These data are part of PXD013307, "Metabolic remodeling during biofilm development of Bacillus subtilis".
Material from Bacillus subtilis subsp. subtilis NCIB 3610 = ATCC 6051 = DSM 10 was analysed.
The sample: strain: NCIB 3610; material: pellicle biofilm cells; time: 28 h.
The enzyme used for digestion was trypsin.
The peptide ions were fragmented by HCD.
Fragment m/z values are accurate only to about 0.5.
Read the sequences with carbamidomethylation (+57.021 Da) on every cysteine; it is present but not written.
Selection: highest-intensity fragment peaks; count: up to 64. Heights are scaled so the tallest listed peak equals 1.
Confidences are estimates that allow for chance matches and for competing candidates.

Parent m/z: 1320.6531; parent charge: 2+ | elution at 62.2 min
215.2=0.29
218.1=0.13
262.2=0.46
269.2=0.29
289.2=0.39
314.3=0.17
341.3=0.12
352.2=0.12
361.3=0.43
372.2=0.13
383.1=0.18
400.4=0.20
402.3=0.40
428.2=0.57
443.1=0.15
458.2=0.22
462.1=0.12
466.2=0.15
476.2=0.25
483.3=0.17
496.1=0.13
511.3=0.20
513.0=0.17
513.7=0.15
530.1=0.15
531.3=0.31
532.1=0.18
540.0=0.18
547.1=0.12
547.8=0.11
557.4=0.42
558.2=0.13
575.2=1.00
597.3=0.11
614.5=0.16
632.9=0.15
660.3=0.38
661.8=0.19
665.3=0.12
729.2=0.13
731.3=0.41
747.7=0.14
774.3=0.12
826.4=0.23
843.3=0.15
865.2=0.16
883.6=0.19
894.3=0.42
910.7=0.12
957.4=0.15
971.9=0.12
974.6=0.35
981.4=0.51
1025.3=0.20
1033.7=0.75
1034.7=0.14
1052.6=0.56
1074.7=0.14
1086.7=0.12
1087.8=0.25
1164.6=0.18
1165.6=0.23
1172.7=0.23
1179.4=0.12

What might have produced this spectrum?
TLVNM(ox)PGNMLTATDLASYAEELAAK
Chance of being right: 0.99

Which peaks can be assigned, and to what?
b2 = 215.2, y2 = 218.1, y3 = 289.2, b3 = 314.3, y4 = 402.3, b4 = 428.2, y5 = 531.3, b5-H2O = 557.4, b5 = 575.2, y6 = 660.3, y7 = 731.3, b8-NH3 = 826.4, b8 = 843.3, y8 = 894.3, b9-NH3 = 957.4, b9 = 974.6, y9 = 981.4, y20^2 = 1033.7, y10 = 1052.6, y11 = 1165.6

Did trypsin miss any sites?
None were missed.

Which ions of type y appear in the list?
y2, y3, y4, y5, y6, y7, y8, y9, y10, y11 and y20.

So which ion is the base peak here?
m/z 575.2 is due to b5, that is, the first 5 residues (TLVNM), charge 1+.

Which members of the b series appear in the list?
b2, b3, b4, b5, b8 and b9.